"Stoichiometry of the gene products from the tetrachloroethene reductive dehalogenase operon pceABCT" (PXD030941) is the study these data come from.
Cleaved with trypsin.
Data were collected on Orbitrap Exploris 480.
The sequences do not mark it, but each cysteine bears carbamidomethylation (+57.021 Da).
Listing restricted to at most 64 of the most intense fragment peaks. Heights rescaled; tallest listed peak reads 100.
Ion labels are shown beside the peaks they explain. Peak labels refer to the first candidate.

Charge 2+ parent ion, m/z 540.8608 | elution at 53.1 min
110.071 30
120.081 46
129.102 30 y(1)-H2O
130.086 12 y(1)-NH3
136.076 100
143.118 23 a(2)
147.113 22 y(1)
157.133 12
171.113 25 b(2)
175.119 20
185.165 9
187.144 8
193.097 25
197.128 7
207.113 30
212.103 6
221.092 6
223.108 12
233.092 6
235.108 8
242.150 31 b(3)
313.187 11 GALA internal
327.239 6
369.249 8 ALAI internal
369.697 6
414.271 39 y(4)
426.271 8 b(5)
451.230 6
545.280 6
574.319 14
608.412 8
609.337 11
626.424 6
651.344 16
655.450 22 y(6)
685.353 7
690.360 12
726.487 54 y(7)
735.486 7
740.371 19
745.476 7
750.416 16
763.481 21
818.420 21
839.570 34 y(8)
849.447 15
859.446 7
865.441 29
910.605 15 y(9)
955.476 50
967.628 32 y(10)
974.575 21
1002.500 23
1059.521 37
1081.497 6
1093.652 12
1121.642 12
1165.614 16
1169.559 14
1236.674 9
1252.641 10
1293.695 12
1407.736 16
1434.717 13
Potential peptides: {"LGALAIKPGLK": "99%"}
Modified residues: none | Calculated monoisotopic mass: 1079.7067 Da | Explained intensity: 31% | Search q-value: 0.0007 | Precursor neutral mass: 1079.707 Da | Order not shown by the fragments: I6-K7, P8-L10